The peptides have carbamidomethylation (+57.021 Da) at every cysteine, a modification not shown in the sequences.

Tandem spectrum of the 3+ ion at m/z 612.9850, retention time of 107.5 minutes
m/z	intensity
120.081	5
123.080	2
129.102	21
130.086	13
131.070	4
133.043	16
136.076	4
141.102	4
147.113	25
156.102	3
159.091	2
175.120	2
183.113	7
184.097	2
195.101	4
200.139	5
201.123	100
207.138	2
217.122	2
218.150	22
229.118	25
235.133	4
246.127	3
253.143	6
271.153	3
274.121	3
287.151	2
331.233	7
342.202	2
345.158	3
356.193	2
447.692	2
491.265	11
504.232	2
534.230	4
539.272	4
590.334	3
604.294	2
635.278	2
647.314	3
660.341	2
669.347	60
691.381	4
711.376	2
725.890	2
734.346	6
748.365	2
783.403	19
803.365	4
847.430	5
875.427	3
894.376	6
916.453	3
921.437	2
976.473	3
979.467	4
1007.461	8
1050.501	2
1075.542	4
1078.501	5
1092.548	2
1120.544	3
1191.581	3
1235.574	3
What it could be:
  (ac)-TKDLLFRDDTVCLAK, fairly confident, 90%
Modifications: acetylation on the N-terminus | Formula: C80H133N21O26S | Calculated monoisotopic mass: 1835.9451 Da | Error: -6.5 ppm | Explained intensity: 73% | Protein: Serotransferrin (TF, P02787) | Residues: 645-659 | Protein's organism: Homo sapiens | Order not fixed by the main ion series: T1-K2, L5-F6
What each peak is: 120.081 (imm(F)) | 129.102 (y1-H2O+) | 130.086 (y1-NH3+) | 133.043 (imm(C(cam))) | 147.113 (y1+) | 200.139 (y2-H2O+) | 201.123 (y2-NH3+) | 218.150 (y2+) | 229.118 (int DL) | 246.127 (int CL-CO) | 274.121 (int CL) | 331.233 (y3+) | 342.202 (int DLL) | 345.158 (int CLA) | 491.265 (y4+) | 534.230 (int FRDD) | 539.272 (y9++) | 590.334 (y5+) | 604.294 (y10-NH3++) | 660.341 (y11-H2O++) | 669.347 (y11++) | 691.381 (y6+) | 725.890 (y12++) | 783.403 (y13++) | 921.437 (y8+)

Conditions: Sample origin: Homo sapiens. Peptide fragmentation: HCD.